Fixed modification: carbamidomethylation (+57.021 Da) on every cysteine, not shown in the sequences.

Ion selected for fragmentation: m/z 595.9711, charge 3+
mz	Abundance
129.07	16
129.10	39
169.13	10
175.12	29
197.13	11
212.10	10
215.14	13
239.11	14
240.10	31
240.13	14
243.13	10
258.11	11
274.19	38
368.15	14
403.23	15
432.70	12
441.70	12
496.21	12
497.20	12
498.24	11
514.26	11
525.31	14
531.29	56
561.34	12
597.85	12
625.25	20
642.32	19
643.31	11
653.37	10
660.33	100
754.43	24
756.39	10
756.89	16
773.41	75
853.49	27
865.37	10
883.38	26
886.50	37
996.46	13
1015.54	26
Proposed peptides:
#1 QQQEEKELLEQEVR: confident
Elemental formula: C74H124N22O29 | Monoisotopic mass: 1784.8905 Da | Precursor error: +0.6 ppm | Explained intensity: 73% | Source protein: FYVE and coiled-coil domain-containing protein 1 (FYCO1, Q9BQS8)
Fragment assignments: 175.12 y1, 274.19 y2, 403.23 y3, 531.29 y4, 660.33 y5, 773.41 y6, 886.50 y7, 1015.54 y8, 514.26 y4-NH3, 642.32 y5-H2O, 756.39 y6-NH3, 756.89 y12-NH3²⁺, 239.11 b2-H2O, 240.10 b2-NH3, 368.15 b3-NH3, 496.21 b4-H2O, 497.20 b4-NH3, 625.25 b5-H2O, 883.38 b7-NH3, 441.70 b7-H2O²⁺, 996.46 b8-NH3, 498.24 b8-H2O²⁺, 215.14 internal EL-CO, 243.13 internal EL, 258.11 internal QE

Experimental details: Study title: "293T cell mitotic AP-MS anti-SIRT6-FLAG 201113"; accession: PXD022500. Sample: Homo sapiens. Experimental condition: strain: HEK293T; material: cells; treatment: paclitaxel (mitotic arrest); time: mitosis; medium: DMEM with 10% fetal bovine serum; extract: anti-FLAG immunoprecipitation, in-gel digest. Proteins were digested with trypsin. These are HCD spectra acquired on Q Exactive HF.